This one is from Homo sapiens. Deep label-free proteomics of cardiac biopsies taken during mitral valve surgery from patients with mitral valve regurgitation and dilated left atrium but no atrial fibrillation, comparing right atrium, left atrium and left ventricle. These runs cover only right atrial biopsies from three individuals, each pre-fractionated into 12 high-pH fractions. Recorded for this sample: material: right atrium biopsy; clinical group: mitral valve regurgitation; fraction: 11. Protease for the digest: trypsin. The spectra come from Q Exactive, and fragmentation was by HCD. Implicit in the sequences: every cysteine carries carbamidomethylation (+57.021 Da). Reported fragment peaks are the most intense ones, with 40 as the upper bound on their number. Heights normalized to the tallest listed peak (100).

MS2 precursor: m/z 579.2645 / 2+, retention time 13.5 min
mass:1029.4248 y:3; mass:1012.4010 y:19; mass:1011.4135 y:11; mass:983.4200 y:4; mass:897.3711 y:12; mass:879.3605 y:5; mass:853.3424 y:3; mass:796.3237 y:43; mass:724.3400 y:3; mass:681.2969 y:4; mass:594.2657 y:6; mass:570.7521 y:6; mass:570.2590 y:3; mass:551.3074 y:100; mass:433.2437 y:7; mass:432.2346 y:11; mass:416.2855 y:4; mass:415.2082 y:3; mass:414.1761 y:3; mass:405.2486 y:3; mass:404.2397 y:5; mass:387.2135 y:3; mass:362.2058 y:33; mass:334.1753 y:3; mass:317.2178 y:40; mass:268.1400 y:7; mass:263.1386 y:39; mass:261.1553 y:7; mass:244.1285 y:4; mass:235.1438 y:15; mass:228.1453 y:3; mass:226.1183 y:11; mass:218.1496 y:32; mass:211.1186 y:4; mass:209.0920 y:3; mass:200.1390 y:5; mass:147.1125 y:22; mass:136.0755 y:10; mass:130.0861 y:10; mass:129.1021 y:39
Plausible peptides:
#1 (-17.03)-QRYYSDTNK, probability 99%
Modifications: cyclisation to pyroglutamate on the N-terminus | Elemental formula: C50H72N14O18 | Monoisotopic mass: 1156.5149 Da | Mass error: -0.4 ppm | Share of listed intensity explained: 42% | Cleavages seen: 6 of 8 | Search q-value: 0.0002 | Protein match: Electron transfer flavoprotein regulatory factor 1 (ETFRF1, Q6IPR1) | Position in protein: 80-88 | Taxon: Homo sapiens
Marked peaks: 147.1125 [y1+] | 261.1553 [y2+] | 362.2058 [y3+] | 268.1400 [b2+] | 594.2657 [b4+] | 681.2969 [b5+] | 796.3237 [b6+] | 897.3711 [b7+] | 1011.4135 [b8+] | 129.1021 [y1-H2O+] | 130.0861 [y1-NH3+] | 244.1285 [y2-NH3+] | 414.1761 [b3-NH3+] | 879.3605 [b7-H2O+] | 983.4200 [a8+] | 570.2590 [precursor-H2O++] | 570.7521 [precursor-NH3++] | 136.0755 [imm(Y)]